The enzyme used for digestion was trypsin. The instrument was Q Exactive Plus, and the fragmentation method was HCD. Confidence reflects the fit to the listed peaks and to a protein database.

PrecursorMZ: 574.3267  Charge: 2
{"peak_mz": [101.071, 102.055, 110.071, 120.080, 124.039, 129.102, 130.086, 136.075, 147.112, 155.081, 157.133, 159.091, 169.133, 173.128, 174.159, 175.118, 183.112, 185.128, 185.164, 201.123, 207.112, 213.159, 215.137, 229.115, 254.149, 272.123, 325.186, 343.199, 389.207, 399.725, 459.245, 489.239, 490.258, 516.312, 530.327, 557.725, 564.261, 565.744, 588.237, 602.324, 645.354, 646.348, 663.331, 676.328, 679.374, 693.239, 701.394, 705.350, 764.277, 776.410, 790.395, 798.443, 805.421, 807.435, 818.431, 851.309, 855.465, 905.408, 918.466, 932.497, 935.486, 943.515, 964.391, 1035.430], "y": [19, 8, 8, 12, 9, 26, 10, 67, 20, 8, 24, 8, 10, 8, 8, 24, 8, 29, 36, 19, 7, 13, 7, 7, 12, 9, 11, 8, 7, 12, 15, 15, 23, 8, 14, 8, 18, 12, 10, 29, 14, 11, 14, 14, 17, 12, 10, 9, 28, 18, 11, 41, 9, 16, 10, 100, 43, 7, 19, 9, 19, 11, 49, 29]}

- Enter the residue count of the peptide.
  The peptide is 10 residues long.

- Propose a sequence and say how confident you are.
  1) LVQQYNAAIK (prob. 99%)

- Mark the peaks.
  y1+ 147.112, y5+ 516.312, y6+ 679.374, y7+ 807.435, y8+ 935.486, b2+ 213.159, y1-H2O+ 129.102, y1-NH3+ 130.086, y8-NH3+ 918.466, a2+ 185.164, Q immonium 101.071, Y immonium 136.075

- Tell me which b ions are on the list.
  b2.

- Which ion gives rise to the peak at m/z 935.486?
  m/z 935.486 is due to y8+, that is, the last 8 residues (QQYNAAIK), charge 1+.